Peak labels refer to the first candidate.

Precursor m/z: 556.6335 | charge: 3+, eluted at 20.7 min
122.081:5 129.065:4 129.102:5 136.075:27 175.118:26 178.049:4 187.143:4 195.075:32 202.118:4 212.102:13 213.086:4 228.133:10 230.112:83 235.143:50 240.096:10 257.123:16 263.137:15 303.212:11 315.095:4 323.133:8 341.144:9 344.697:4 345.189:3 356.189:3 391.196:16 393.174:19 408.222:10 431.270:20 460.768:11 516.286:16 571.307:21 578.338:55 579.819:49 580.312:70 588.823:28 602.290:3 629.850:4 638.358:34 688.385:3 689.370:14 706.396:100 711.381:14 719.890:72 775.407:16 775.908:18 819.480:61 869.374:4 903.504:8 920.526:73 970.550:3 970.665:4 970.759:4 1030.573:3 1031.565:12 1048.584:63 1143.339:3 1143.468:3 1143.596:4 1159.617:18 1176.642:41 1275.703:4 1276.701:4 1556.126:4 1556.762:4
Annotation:
ion	m/z
y1 +R	175.118
y2 +K	303.212
y3 +Q	431.270
y4 +F	578.338
y5 +Q	706.396
y6 +I	819.480
y7 +T	920.526
y7²⁺	460.768
y8 +Q	1048.584
y9 +Q	1176.642
y9²⁺	588.823
y10 +V	1275.703
y10²⁺	638.358
y11²⁺ +Y	719.890
b2 +TQ	230.112
b3 +Y	393.174
y5-NH3	689.370
y5-NH3²⁺	345.189
y7-NH3	903.504
y8-H2O	1030.573
y8-NH3	1031.565
y8-NH3²⁺	516.286
y9-NH3	1159.617
y9-H2O²⁺	579.819
y9-NH3²⁺	580.312
y10-NH3²⁺	629.850
y11-NH3²⁺	711.381
y12-NH3²⁺	775.407
b2-H2O	212.102
b2-NH3	213.086
b5-H2O	602.290
a2	202.118
int(VQ)	228.133
int(YV-CO)	235.143
int(QQ)	257.123
int(YV)	263.137
int(VQQ)	356.189
int(QYV)	391.196
imm Y	136.075
y12-NH3²⁺ iso1	775.908
y10 iso1	1276.701
Proposed sequence: TQYVQQTIQFQKR
Estimated confidence: 99%
Molecular formula: C74H118N22O22
Theoretical neutral mass: 1666.8791 Da
Mass error: -0.3 ppm
Explained intensity: 88%
Source protein: 26S protease regulatory subunit 6A (SS50377_13576, V6LPG1)
Protein's organism: Spironucleus salmonicida
Residues whose order the peaks leave open: T1-Q2

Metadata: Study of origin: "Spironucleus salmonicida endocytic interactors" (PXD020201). Organism of origin: Spironucleus salmonicida. The sample: extract: native anti-HA co-immunoprecipitation eluate. The digesting enzyme was trypsin. The measurements were made on Orbitrap Fusion Lumos.